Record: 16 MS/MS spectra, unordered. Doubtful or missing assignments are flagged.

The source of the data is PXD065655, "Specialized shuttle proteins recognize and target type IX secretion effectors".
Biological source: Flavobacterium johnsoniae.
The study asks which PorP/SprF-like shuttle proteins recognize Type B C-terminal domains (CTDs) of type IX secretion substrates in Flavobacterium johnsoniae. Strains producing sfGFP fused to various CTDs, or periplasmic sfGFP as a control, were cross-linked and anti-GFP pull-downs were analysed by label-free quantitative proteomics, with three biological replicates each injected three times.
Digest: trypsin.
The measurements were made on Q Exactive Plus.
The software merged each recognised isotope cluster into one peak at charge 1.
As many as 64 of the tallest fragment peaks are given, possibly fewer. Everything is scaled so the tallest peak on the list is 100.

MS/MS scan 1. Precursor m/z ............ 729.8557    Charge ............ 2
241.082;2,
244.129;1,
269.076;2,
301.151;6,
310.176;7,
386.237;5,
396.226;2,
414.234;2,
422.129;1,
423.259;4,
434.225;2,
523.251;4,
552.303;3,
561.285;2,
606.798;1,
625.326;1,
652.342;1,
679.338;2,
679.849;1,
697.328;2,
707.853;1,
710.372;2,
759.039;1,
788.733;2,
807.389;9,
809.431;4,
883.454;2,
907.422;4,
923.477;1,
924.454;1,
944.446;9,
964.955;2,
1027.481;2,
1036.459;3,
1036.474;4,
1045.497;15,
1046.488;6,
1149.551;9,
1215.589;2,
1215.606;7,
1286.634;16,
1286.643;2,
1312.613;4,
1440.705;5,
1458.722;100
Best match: SFRNGMVDEIYK (prob. 70%)
Assignments:
241.082;2 ?,
244.129;1 ?,
269.076;2 ?,
301.151;6 ?,
310.176;7 y2,
386.237;5 ?,
396.226;2 ?,
414.234;2 ?,
422.129;1 ?,
423.259;4 y3,
434.225;2 ?,
523.251;4 ?,
552.303;3 y4,
561.285;2 ?,
606.798;1 ?,
625.326;1 ?,
652.342;1 ?,
679.338;2 ?,
679.849;1 ?,
697.328;2 ?,
707.853;1 ?,
710.372;2 ?,
759.039;1 ?,
788.733;2 ?,
807.389;9 ?,
809.431;4 ?,
883.454;2 ?,
907.422;4 b8,
923.477;1 ?,
924.454;1 ?,
944.446;9 ?,
964.955;2 ?,
1027.481;2 ?,
1036.459;3 b9,
1036.474;4 ?,
1045.497;15 ?,
1046.488;6 ?,
1149.551;9 b10,
1215.589;2 ?,
1215.606;7 ?,
1286.634;16 ?,
1286.643;2 ?,
1312.613;4 b11,
1440.705;5 ?,
1458.722;100 precursor

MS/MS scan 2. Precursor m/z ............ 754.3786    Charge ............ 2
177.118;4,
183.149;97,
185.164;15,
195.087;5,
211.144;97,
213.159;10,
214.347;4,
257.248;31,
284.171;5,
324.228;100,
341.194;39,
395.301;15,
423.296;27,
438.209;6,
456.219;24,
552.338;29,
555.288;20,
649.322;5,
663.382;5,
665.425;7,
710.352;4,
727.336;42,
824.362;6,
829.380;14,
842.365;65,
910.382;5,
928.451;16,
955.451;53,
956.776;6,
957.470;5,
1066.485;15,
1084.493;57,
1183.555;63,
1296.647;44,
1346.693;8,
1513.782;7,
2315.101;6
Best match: unknown

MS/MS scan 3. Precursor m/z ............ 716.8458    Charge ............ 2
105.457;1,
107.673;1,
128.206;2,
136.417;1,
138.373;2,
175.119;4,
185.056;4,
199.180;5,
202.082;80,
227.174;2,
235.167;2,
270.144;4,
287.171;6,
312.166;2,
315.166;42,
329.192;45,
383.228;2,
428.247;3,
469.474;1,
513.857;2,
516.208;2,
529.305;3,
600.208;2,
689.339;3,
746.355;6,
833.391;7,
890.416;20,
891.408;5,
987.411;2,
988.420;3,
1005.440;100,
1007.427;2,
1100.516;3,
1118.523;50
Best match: SNILN[Deamidated]GSGC[Carbamidomethyl]SIPGR (prob. 40%)
Assignments:
105.457;1 ?,
107.673;1 ?,
128.206;2 ?,
136.417;1 ?,
138.373;2 ?,
175.119;4 y1,
185.056;4 b2-NH3,
199.180;5 int. IL-CO,
202.082;80 b2,
227.174;2 int. IL,
235.167;2 ?,
270.144;4 ?,
287.171;6 a3,
312.166;2 y3-NH3,
315.166;42 b3,
329.192;45 y3,
383.228;2 ?,
428.247;3 b4,
469.474;1 ?,
513.857;2 ?,
516.208;2 ?,
529.305;3 y5,
600.208;2 ?,
689.339;3 y6,
746.355;6 y7,
833.391;7 y8,
890.416;20 y9,
891.408;5 ?,
987.411;2 ?,
988.420;3 y10-NH3,
1005.440;100 y10,
1007.427;2 ?,
1100.516;3 y11-H2O,
1118.523;50 y11

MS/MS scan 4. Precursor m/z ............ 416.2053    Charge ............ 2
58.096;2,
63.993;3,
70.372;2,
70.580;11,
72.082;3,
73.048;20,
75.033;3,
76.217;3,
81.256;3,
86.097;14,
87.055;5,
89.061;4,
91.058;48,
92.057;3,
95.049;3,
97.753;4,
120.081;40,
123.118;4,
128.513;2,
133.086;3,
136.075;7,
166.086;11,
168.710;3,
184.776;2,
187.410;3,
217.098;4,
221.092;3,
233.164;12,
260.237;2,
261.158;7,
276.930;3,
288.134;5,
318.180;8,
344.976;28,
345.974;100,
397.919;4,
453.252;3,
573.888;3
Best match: unassigned

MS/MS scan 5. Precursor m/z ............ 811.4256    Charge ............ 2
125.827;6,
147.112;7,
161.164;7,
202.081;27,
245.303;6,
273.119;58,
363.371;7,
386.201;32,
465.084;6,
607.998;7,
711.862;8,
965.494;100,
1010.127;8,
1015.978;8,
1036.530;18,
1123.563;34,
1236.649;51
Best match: NSAIISAPGDYSVTVK (prob. 90%)
Modified residues: none
Matched intensity: 84%
Species: Flavobacterium johnsoniae
Stretches of unproven order: N1-S2, P8-V15
Assignments:
125.827;6 ?,
147.112;7 y1,
161.164;7 ?,
202.081;27 b2,
245.303;6 ?,
273.119;58 b3,
363.371;7 ?,
386.201;32 b4,
465.084;6 ?,
607.998;7 ?,
711.862;8 ?,
965.494;100 y9,
1010.127;8 ?,
1015.978;8 ?,
1036.530;18 y10,
1123.563;34 y11,
1236.649;51 y12

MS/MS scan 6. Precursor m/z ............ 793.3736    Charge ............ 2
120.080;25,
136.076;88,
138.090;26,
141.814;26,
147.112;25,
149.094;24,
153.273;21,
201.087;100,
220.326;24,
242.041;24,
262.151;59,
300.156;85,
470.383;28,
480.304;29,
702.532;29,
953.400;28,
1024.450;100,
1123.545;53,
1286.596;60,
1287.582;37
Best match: EAVYVAENASLEM[Dioxidation]K (prob. 35%)
Assignments:
120.080;25 ?,
136.076;88 immonium Y,
138.090;26 ?,
141.814;26 ?,
147.112;25 y1,
149.094;24 ?,
153.273;21 ?,
201.087;100 b2,
220.326;24 ?,
242.041;24 ?,
262.151;59 ?,
300.156;85 b3,
470.383;28 ?,
480.304;29 ?,
702.532;29 ?,
953.400;28 ?,
1024.450;100 y9,
1123.545;53 y10,
1286.596;60 y11,
1287.582;37 ?

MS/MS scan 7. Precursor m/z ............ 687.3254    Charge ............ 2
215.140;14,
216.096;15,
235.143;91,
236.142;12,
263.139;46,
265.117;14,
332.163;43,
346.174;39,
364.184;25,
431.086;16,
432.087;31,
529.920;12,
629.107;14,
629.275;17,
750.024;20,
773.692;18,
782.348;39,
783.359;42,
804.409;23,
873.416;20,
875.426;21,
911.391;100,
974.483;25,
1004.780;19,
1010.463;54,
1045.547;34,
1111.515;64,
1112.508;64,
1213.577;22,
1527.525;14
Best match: VYTVEVDFGGC[Carbamidomethyl]K (prob. 85%)
Modified residues: carbamidomethylation on C11
Matched intensity: 51%
Species: Flavobacterium johnsoniae
Stretches of unproven order: V1-Y2, V6-G9, G10-K12
Assignments:
215.140;14 ?,
216.096;15 ?,
235.143;91 a2,
236.142;12 ?,
263.139;46 b2,
265.117;14 int. YT,
332.163;43 ?,
346.174;39 b3-H2O,
364.184;25 b3,
431.086;16 ?,
432.087;31 ?,
529.920;12 ?,
629.107;14 ?,
629.275;17 y11-NH3 2+,
750.024;20 ?,
773.692;18 ?,
782.348;39 y7,
783.359;42 ?,
804.409;23 ?,
873.416;20 ?,
875.426;21 ?,
911.391;100 y8,
974.483;25 ?,
1004.780;19 ?,
1010.463;54 b9,
1045.547;34 ?,
1111.515;64 y10,
1112.508;64 ?,
1213.577;22 ?,
1527.525;14 ?

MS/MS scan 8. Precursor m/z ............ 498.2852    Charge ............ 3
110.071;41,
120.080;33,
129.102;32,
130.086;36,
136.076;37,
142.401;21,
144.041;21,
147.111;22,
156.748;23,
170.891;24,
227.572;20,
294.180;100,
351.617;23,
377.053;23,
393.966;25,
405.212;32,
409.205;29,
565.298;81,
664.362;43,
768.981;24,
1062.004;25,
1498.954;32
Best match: LQYITPIVGVN[Deamidated]FK (prob. 99%)
Modified residues: deamidation on N11
Matched intensity: 59%
Species: Flavobacterium johnsoniae
Stretches of unproven order: L1-Y3, I4-I7, G9-V10
Assignments:
110.071;41 ?,
120.080;33 immonium F,
129.102;32 y1-H2O,
130.086;36 y1-NH3,
136.076;37 immonium Y,
142.401;21 ?,
144.041;21 ?,
147.111;22 y1,
156.748;23 ?,
170.891;24 ?,
227.572;20 ?,
294.180;100 y2,
351.617;23 ?,
377.053;23 ?,
393.966;25 ?,
405.212;32 b3,
409.205;29 y3,
565.298;81 y5,
664.362;43 y6,
768.981;24 ?,
1062.004;25 ?,
1498.954;32 ?

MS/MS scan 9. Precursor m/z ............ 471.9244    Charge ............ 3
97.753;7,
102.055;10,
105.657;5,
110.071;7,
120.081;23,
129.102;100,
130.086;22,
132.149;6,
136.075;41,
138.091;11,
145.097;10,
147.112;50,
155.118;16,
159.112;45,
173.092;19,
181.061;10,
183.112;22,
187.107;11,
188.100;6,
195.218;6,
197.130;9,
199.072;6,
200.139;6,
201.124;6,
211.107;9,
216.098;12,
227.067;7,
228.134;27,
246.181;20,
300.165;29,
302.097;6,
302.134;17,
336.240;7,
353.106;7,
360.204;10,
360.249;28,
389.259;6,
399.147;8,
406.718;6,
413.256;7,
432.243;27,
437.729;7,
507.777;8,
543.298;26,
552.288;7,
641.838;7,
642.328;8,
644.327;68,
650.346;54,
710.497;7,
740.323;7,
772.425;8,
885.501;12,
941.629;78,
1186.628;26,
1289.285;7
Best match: LNTAEIKPN[Deamidated]GEVK (prob. 98%)
Modified residues: deamidation on N9
Matched intensity: 46%
Species: Flavobacterium johnsoniae
Stretches of unproven order: L1-N2, P8-N9, G10-E11
Assignments:
97.753;7 ?,
102.055;10 immonium E,
105.657;5 ?,
110.071;7 ?,
120.081;23 ?,
129.102;100 y1-H2O,
130.086;22 y1-NH3,
132.149;6 ?,
136.075;41 ?,
138.091;11 ?,
145.097;10 ?,
147.112;50 y1,
155.118;16 ?,
159.112;45 ?,
173.092;19 ?,
181.061;10 ?,
183.112;22 ?,
187.107;11 ?,
188.100;6 ?,
195.218;6 ?,
197.130;9 ?,
199.072;6 ?,
200.139;6 a2,
201.124;6 ?,
211.107;9 b2-NH3,
216.098;12 ?,
227.067;7 ?,
228.134;27 b2,
246.181;20 y2,
300.165;29 ?,
302.097;6 int. N[Deamidated]GE,
302.134;17 int. TAE,
336.240;7 ?,
353.106;7 ?,
360.204;10 ?,
360.249;28 ?,
389.259;6 ?,
399.147;8 int. PN[Deamidated]GE,
406.718;6 ?,
413.256;7 ?,
432.243;27 y4,
437.729;7 ?,
507.777;8 y9 2+,
543.298;26 y10 2+,
552.288;7 ?,
641.838;7 y12-H2O 2+,
642.328;8 y12-NH3 2+,
644.327;68 y6,
650.346;54 ?,
710.497;7 ?,
740.323;7 ?,
772.425;8 y7,
885.501;12 y8,
941.629;78 ?,
1186.628;26 y11,
1289.285;7 ?

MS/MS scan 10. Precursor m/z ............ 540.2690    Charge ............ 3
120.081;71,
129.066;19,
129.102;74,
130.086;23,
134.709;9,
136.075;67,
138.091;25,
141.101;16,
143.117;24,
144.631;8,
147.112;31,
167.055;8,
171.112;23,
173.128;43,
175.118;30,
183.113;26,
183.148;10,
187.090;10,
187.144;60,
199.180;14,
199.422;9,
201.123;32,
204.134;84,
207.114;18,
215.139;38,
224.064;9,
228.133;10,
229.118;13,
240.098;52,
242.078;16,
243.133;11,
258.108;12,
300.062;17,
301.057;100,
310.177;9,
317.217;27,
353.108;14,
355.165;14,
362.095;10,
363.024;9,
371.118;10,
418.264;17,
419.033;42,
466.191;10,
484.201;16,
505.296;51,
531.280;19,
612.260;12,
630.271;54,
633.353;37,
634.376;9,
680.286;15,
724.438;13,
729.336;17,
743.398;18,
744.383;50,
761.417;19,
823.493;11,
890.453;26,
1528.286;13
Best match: N[Deamidated]GSIEQVEQQSTLGK (prob. 90%)
Modified residues: deamidation on N1
Matched intensity: 39%
Species: Flavobacterium johnsoniae
Stretches of unproven order: N1-Q6
Assignments:
120.081;71 ?,
129.066;19 ?,
129.102;74 y1-H2O,
130.086;23 y1-NH3,
134.709;9 ?,
136.075;67 ?,
138.091;25 ?,
141.101;16 ?,
143.117;24 ?,
144.631;8 ?,
147.112;31 y1,
167.055;8 ?,
171.112;23 ?,
173.128;43 ?,
175.118;30 ?,
183.113;26 ?,
183.148;10 ?,
187.090;10 ?,
187.144;60 ?,
199.180;14 ?,
199.422;9 ?,
201.123;32 y4-NH3 2+,
204.134;84 y2,
207.114;18 ?,
215.139;38 ?,
224.064;9 ?,
228.133;10 ?,
229.118;13 ?,
240.098;52 ?,
242.078;16 b3-H2O,
243.133;11 ?,
258.108;12 ?,
300.062;17 ?,
301.057;100 ?,
310.177;9 ?,
317.217;27 y3,
353.108;14 ?,
355.165;14 ?,
362.095;10 ?,
363.024;9 ?,
371.118;10 ?,
418.264;17 y4,
419.033;42 ?,
466.191;10 ?,
484.201;16 b5-H2O,
505.296;51 y5,
531.280;19 ?,
612.260;12 b6-H2O,
630.271;54 b6,
633.353;37 y6,
634.376;9 ?,
680.286;15 ?,
724.438;13 ?,
729.336;17 b7,
743.398;18 y7-H2O,
744.383;50 y7-NH3,
761.417;19 y7,
823.493;11 ?,
890.453;26 y8,
1528.286;13 ?

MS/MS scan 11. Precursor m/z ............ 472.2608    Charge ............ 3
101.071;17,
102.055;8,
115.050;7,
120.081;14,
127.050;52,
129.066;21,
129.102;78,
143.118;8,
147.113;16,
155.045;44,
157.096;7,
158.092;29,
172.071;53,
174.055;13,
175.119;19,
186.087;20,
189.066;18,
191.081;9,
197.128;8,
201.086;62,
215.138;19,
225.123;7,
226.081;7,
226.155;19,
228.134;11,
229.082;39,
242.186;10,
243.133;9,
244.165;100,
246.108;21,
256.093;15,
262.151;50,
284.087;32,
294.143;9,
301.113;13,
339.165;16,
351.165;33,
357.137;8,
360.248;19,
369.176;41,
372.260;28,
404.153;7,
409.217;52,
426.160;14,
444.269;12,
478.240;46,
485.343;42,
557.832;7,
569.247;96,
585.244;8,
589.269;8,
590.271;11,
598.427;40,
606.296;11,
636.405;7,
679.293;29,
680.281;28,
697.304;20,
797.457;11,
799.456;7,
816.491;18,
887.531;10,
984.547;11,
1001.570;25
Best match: GNELNAW[Dioxidation]ILKPK (prob. 90%)
Modified residues: dioxidation on W7
Matched intensity: 37%
Stretches of unproven order: G1-N2
Assignments:
101.071;17 ?,
102.055;8 immonium E,
115.050;7 ?,
120.081;14 ?,
127.050;52 ?,
129.066;21 ?,
129.102;78 y1-H2O,
143.118;8 ?,
147.113;16 y1,
155.045;44 b2-NH3,
157.096;7 ?,
158.092;29 ?,
172.071;53 b2,
174.055;13 ?,
175.119;19 ?,
186.087;20 ?,
189.066;18 ?,
191.081;9 ?,
197.128;8 ?,
201.086;62 ?,
215.138;19 ?,
225.123;7 ?,
226.081;7 ?,
226.155;19 y2-H2O,
228.134;11 ?,
229.082;39 ?,
242.186;10 ?,
243.133;9 ?,
244.165;100 y2,
246.108;21 ?,
256.093;15 ?,
262.151;50 ?,
284.087;32 b3-NH3,
294.143;9 ?,
301.113;13 b3,
339.165;16 ?,
351.165;33 ?,
357.137;8 ?,
360.248;19 ?,
369.176;41 ?,
372.260;28 y3,
404.153;7 int. NAW[Dioxidation],
409.217;52 ?,
426.160;14 ?,
444.269;12 y7 2+,
478.240;46 ?,
485.343;42 y4,
557.832;7 y9 2+,
569.247;96 ?,
585.244;8 ?,
589.269;8 ?,
590.271;11 ?,
598.427;40 y5,
606.296;11 ?,
636.405;7 ?,
679.293;29 ?,
680.281;28 ?,
697.304;20 ?,
797.457;11 ?,
799.456;7 ?,
816.491;18 y6,
887.531;10 y7,
984.547;11 y8-NH3,
1001.570;25 y8

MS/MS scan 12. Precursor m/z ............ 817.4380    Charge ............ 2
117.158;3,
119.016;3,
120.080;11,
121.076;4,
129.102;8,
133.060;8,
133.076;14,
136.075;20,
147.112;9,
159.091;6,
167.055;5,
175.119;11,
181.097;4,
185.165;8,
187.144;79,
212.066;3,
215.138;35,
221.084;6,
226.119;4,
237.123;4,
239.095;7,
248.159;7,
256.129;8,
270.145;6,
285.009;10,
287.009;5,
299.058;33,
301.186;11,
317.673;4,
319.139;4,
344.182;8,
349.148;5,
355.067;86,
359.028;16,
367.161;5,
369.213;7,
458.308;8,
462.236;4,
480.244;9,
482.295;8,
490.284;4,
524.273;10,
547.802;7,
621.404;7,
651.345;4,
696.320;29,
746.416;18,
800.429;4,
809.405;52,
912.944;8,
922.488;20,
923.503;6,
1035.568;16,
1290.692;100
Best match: TIEPGTLIIGDFETK (prob. 99%)
Modified residues: none
Matched intensity: 53%
Stretches of unproven order: T1-I2, P4-T6, G10-D11, F12-E13
Assignments:
117.158;3 ?,
119.016;3 ?,
120.080;11 immonium F,
121.076;4 ?,
129.102;8 y1-H2O,
133.060;8 ?,
133.076;14 ?,
136.075;20 ?,
147.112;9 y1,
159.091;6 ?,
167.055;5 ?,
175.119;11 ?,
181.097;4 ?,
185.165;8 ?,
187.144;79 a2,
212.066;3 ?,
215.138;35 b2,
221.084;6 ?,
226.119;4 ?,
237.123;4 ?,
239.095;7 ?,
248.159;7 y2,
256.129;8 int. PGT,
270.145;6 ?,
285.009;10 ?,
287.009;5 ?,
299.058;33 ?,
301.186;11 ?,
317.673;4 ?,
319.139;4 ?,
344.182;8 b3,
349.148;5 ?,
355.067;86 ?,
359.028;16 ?,
367.161;5 ?,
369.213;7 int. PGTL,
458.308;8 ?,
462.236;4 ?,
480.244;9 b5-H2O,
482.295;8 int. PGTLI,
490.284;4 ?,
524.273;10 y4,
547.802;7 ?,
621.404;7 ?,
651.345;4 ?,
696.320;29 y6,
746.416;18 ?,
800.429;4 ?,
809.405;52 y7,
912.944;8 ?,
922.488;20 y8,
923.503;6 ?,
1035.568;16 y9,
1290.692;100 y12

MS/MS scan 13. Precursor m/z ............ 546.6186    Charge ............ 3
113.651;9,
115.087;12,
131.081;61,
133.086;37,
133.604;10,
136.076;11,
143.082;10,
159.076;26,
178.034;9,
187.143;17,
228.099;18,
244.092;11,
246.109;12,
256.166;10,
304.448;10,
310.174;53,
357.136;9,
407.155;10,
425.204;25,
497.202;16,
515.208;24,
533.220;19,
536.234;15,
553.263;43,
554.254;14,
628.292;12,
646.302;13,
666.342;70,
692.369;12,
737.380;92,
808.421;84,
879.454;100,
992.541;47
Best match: SASASEILAAAIQDYK (prob. 99%)
Modified residues: none
Matched intensity: 84%
Stretches of unproven order: S1-A2, A4-E6, Y15-K16
Assignments:
113.651;9 ?,
115.087;12 int. AA-CO,
131.081;61 a2,
133.086;37 ?,
133.604;10 ?,
136.076;11 immonium Y,
143.082;10 int. AA,
159.076;26 b2,
178.034;9 ?,
187.143;17 ?,
228.099;18 b3-H2O,
244.092;11 int. QD,
246.109;12 b3,
256.166;10 int. LAA,
304.448;10 ?,
310.174;53 y2,
357.136;9 ?,
407.155;10 int. QDY,
425.204;25 y3,
497.202;16 ?,
515.208;24 b6-H2O,
533.220;19 b6,
536.234;15 y4-NH3,
553.263;43 y4,
554.254;14 ?,
628.292;12 b7-H2O,
646.302;13 b7,
666.342;70 y5,
692.369;12 ?,
737.380;92 y6,
808.421;84 y7,
879.454;100 y8,
992.541;47 y9

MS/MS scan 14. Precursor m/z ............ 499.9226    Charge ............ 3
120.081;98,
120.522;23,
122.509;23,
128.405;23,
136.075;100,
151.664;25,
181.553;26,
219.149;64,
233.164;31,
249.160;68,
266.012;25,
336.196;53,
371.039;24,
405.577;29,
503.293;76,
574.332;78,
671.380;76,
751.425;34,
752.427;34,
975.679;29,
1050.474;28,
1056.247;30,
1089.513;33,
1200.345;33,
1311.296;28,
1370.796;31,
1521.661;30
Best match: PDLSDLDAPAVTQR (prob. 60%)
Assignments:
120.081;98 ?,
120.522;23 ?,
122.509;23 ?,
128.405;23 ?,
136.075;100 ?,
151.664;25 ?,
181.553;26 ?,
219.149;64 ?,
233.164;31 ?,
249.160;68 ?,
266.012;25 ?,
336.196;53 y6 2+,
371.039;24 ?,
405.577;29 ?,
503.293;76 y4,
574.332;78 y5,
671.380;76 y6,
751.425;34 ?,
752.427;34 ?,
975.679;29 ?,
1050.474;28 ?,
1056.247;30 ?,
1089.513;33 ?,
1200.345;33 ?,
1311.296;28 ?,
1370.796;31 ?,
1521.661;30 ?

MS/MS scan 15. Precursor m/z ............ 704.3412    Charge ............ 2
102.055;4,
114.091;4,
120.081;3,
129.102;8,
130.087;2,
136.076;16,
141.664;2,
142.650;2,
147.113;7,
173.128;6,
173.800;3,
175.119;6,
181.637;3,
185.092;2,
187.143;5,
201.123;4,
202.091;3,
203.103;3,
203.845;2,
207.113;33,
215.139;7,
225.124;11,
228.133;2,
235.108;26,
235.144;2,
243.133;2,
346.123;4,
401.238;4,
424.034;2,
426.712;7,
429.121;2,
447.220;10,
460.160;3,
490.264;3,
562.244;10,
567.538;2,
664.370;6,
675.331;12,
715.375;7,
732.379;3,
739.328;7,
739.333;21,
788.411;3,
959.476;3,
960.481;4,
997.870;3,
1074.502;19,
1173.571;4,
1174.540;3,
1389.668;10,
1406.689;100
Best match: AYVN[Deamidated]GNIIDGNEK (prob. 98%)
Modified residues: deamidation on N4
Matched intensity: 38%
Species: Flavobacterium johnsoniae
Stretches of unproven order: A1-Y2, G5-N6, G10-E12
Assignments:
102.055;4 immonium E,
114.091;4 ?,
120.081;3 ?,
129.102;8 y1-H2O,
130.087;2 y1-NH3,
136.076;16 immonium Y,
141.664;2 ?,
142.650;2 ?,
147.113;7 y1,
173.128;6 ?,
173.800;3 ?,
175.119;6 ?,
181.637;3 ?,
185.092;2 ?,
187.143;5 ?,
201.123;4 ?,
202.091;3 ?,
203.103;3 ?,
203.845;2 ?,
207.113;33 a2,
215.139;7 ?,
225.124;11 ?,
228.133;2 ?,
235.108;26 b2,
235.144;2 ?,
243.133;2 ?,
346.123;4 ?,
401.238;4 ?,
424.034;2 ?,
426.712;7 ?,
429.121;2 ?,
447.220;10 y4,
460.160;3 ?,
490.264;3 ?,
562.244;10 y5,
567.538;2 ?,
664.370;6 ?,
675.331;12 y6,
715.375;7 ?,
732.379;3 ?,
739.328;7 ?,
739.333;21 ?,
788.411;3 y7,
959.476;3 y9,
960.481;4 y9 M+1,
997.870;3 ?,
1074.502;19 y10,
1173.571;4 y11,
1174.540;3 ?,
1389.668;10 ?,
1406.689;100 ?

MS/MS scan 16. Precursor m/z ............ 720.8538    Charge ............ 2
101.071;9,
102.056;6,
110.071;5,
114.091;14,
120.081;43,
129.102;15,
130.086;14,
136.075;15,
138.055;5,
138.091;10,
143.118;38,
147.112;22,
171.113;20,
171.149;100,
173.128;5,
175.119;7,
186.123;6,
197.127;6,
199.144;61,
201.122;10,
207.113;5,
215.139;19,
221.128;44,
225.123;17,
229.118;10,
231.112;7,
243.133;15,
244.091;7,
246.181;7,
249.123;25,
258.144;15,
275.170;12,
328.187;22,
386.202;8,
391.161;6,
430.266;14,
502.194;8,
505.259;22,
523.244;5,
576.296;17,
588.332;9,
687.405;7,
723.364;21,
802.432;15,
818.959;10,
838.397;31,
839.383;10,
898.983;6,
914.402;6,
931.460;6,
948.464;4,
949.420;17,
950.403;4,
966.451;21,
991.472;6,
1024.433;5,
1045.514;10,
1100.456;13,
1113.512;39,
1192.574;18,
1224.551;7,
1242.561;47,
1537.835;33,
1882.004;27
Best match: TFFNEDVASPSVK (prob. 85%)
Modified residues: none
Matched intensity: 26%
Stretches of unproven order: T1-F2, A8-S9, P10-S11
Assignments:
101.071;9 ?,
102.056;6 immonium E,
110.071;5 ?,
114.091;14 ?,
120.081;43 immonium F,
129.102;15 y1-H2O,
130.086;14 y1-NH3,
136.075;15 ?,
138.055;5 ?,
138.091;10 ?,
143.118;38 ?,
147.112;22 y1,
171.113;20 ?,
171.149;100 ?,
173.128;5 ?,
175.119;7 ?,
186.123;6 ?,
197.127;6 ?,
199.144;61 ?,
201.122;10 ?,
207.113;5 ?,
215.139;19 ?,
221.128;44 a2,
225.123;17 ?,
229.118;10 ?,
231.112;7 b2-H2O,
243.133;15 ?,
244.091;7 ?,
246.181;7 y2,
249.123;25 b2,
258.144;15 int. VAS,
275.170;12 ?,
328.187;22 ?,
386.202;8 ?,
391.161;6 int. FNE,
430.266;14 y4,
502.194;8 ?,
505.259;22 ?,
523.244;5 ?,
576.296;17 ?,
588.332;9 y6,
687.405;7 y7,
723.364;21 ?,
802.432;15 y8,
818.959;10 ?,
838.397;31 ?,
839.383;10 ?,
898.983;6 ?,
914.402;6 ?,
931.460;6 y9,
948.464;4 ?,
949.420;17 ?,
950.403;4 ?,
966.451;21 ?,
991.472;6 ?,
1024.433;5 ?,
1045.514;10 y10,
1100.456;13 ?,
1113.512;39 ?,
1192.574;18 y11,
1224.551;7 ?,
1242.561;47 ?,
1537.835;33 ?,
1882.004;27 ?
Probably co-isolated: VVEFQDFATEQK, 2+, precursor 720.85. Ions: 199.144 [b2]; 275.170 [y2]; 328.187 [b3]; 505.259 [y4]; 576.296 [y5]; 723.364 [y6]; 838.397 [y7]; 966.451 [y8]; 1113.512 [y9]; 1242.561 [y10]